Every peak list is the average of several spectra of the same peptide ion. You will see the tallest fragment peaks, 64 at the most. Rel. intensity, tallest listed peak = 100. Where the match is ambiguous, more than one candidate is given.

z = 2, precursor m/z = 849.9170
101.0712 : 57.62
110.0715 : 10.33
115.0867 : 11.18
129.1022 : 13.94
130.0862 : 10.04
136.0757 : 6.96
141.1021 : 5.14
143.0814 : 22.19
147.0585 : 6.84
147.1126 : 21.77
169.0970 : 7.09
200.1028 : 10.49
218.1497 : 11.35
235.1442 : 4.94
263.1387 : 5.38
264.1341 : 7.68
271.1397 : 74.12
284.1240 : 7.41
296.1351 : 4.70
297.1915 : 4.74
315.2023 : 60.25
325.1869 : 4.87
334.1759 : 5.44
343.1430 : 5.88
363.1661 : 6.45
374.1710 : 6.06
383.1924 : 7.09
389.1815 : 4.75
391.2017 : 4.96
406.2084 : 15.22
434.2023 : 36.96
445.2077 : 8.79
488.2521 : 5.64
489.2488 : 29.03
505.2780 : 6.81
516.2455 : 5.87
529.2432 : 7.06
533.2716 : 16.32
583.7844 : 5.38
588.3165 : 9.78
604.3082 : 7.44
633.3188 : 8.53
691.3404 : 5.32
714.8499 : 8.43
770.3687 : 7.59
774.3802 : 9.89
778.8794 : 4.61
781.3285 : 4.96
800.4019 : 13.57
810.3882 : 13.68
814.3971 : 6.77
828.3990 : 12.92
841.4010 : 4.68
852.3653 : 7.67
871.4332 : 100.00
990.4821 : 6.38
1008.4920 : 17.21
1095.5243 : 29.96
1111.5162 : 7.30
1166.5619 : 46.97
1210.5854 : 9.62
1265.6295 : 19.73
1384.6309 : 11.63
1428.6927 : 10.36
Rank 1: AAQYVASHPGEVC(pam)PAK (almost certain)
Modifications: propionamide on C13 | Formula: C74H115N21O23S | Theoretical neutral mass: 1697.8195 Da | Explained intensity: 93% | Protein match: Alkyl hydroperoxide reductase C (ahpC, P0AE08) | Location: 154-169 | Species: Escherichia coli | Order not shown by the fragments: G10-E11
Explained peaks:
ion	m/z
imm(Q)	101.0712
imm(H)	110.0715
a2	115.0867
y1-H2O	129.1022
y1-NH3	130.0862
imm(Y)	136.0757
internal PA-CO	141.1021
b2	143.0814
y1	147.1126
internal PA	169.0970
internal AQ	200.1028
y2	218.1497
internal YV-CO	235.1442
internal YV	263.1387
b3	271.1397
internal PGE	284.1240
internal ASH	296.1351
y3-H2O	297.1915
y3	315.2023
internal YVA	334.1759
internal C(pam)PA	343.1430
internal AQY	363.1661
internal PGEV	383.1924
internal QYV	391.2017
a4	406.2084
b4	434.2023
y4	489.2488
a5	505.2780
b5-NH3	516.2455
b5	533.2716
y11 2+	583.7844
y5	588.3165
b6	604.3082
y12 2+	633.3188
b7	691.3404
y13 2+	714.8499
y14-NH3 2+	770.3687
y7	774.3802
y14 2+	778.8794
a8	800.4019
b8-H2O	810.3882
y15 2+	814.3971
b8	828.3990
prec-NH3 2+	841.4010
y8	871.4332
y9-H2O	990.4821
y9	1008.4920
y10	1095.5243
b11	1111.5162
y11	1166.5619
b12	1210.5854
y12	1265.6295
b13	1384.6309
y13	1428.6927

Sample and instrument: Sample source (organism): Escherichia coli. Peptides were fragmented with HCD.